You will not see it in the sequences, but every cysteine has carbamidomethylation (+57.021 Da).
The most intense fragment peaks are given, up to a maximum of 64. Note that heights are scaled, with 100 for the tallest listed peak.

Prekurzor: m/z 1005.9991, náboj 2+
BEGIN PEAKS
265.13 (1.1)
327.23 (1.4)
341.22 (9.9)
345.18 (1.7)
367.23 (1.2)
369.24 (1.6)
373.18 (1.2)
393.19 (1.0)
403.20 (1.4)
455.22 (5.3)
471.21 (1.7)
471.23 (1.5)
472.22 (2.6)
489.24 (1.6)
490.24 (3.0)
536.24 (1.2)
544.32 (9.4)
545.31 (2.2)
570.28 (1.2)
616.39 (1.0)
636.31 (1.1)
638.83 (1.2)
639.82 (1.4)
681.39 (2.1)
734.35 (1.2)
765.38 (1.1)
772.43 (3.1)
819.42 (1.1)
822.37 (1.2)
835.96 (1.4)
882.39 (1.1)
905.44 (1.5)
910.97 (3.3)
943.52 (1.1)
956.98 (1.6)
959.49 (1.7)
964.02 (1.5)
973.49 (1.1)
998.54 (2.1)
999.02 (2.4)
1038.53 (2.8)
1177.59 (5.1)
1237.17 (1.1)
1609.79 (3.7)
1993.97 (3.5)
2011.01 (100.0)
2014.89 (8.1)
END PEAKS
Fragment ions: 544.32 -> y5, 772.43 -> y7 +LD, 1038.53 -> y9 +HE, 638.83 -> y11++ +TH, 1609.79 -> y14 +SVF, 489.24 -> b4, 973.49 -> b8, 734.35 -> b12++, 471.23 -> b4-H2O, 570.28 -> b5-H2O, 2011.01 -> precursor
Hits:
  [Formyl]-YPLSVFTHHELDAQVAR [very low]
Precursor neutral mass: 2009.984 Da

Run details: Conditions of this sample: extract: PBS wash with protease inhibitors. The protein sample was treated with trypsin for digestion. The instrument used was timsTOF Pro.